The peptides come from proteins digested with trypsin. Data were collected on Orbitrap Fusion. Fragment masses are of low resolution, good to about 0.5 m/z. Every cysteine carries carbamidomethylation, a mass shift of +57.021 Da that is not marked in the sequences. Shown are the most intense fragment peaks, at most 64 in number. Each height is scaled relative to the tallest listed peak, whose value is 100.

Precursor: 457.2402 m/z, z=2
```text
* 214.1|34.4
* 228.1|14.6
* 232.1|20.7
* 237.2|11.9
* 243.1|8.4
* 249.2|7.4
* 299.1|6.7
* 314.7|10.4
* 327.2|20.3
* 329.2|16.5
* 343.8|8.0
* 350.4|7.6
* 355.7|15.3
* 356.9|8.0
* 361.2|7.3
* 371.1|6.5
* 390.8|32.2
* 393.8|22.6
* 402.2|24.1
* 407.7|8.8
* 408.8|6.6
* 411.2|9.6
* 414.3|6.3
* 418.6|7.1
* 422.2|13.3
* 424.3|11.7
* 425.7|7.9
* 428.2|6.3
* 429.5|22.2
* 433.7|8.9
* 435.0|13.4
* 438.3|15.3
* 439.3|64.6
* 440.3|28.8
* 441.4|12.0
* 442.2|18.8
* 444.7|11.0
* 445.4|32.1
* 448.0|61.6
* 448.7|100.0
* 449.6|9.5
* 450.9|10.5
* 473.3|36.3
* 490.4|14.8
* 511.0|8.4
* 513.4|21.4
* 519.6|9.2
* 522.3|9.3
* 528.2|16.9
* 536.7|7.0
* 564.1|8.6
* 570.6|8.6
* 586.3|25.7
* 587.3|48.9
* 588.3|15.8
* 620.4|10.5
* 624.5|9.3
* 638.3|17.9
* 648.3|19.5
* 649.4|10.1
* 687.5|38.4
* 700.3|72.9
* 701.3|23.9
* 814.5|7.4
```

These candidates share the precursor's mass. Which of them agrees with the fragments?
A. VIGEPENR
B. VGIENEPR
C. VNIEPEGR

It's C: VNIEPEGR.

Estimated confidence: 0.98
Labelled peaks: p-H2O²⁺ at 448.7, y(6) at 700.3, y(5) at 587.3, b(2) at 214.1, y(6)+i at 701.3, y(2) at 232.1, b(3) at 327.2, y(5)+i at 588.3, y(7)²⁺ at 407.7, y(7) at 814.5, y(3) at 361.2, a(3) at 299.1, a(4) at 428.2